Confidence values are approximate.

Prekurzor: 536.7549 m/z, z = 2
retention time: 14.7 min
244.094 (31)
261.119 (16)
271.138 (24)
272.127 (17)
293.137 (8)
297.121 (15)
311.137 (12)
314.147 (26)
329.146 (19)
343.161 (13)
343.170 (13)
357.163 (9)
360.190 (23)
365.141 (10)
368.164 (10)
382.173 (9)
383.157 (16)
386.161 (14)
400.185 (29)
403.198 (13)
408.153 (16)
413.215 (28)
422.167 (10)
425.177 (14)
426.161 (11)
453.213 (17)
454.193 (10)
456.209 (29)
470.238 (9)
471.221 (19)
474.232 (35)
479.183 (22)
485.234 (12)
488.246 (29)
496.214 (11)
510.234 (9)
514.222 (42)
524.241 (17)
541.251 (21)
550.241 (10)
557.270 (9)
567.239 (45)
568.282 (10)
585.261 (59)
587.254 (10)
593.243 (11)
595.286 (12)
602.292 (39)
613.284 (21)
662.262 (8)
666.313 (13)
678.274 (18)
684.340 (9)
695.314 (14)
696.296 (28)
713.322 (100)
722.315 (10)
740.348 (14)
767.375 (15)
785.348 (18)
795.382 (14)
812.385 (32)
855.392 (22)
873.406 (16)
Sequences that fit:
#1 AQAEGQQVGNA [0.99]
Bonds covered: 6 of 10
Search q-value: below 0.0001
Source protein: Protein-export protein SecB (secB, B8GW20)
Location: 153-163
Organism: Caulobacter vibrioides
Interpreted peaks:
m/z 261.119: y3
m/z 360.190: y4
m/z 488.246: y5
m/z 873.406: y9
m/z 271.138: b3
m/z 400.185: b4
m/z 585.261: b6
m/z 713.322: b7
m/z 812.385: b8
m/z 244.094: y3-NH3
m/z 343.161: y4-NH3
m/z 471.221: y5-NH3
m/z 785.348: y8-NH3
m/z 855.392: y9-H2O
m/z 382.173: b4-H2O
m/z 383.157: b4-NH3
m/z 695.314: b7-H2O
m/z 696.296: b7-NH3
m/z 557.270: a6
m/z 311.137: int QAE-H2O
m/z 314.147: int GQQ
m/z 329.146: int QAE
m/z 413.215: int GQQV

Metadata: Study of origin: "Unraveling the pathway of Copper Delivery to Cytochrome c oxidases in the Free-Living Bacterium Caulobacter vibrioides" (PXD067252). The sample analysed here came from Caulobacter vibrioides NA1000. Sample details: strain: NA1000; material: whole cells. The protease here was trypsin. Mass spectrometer used: timsTOF Pro.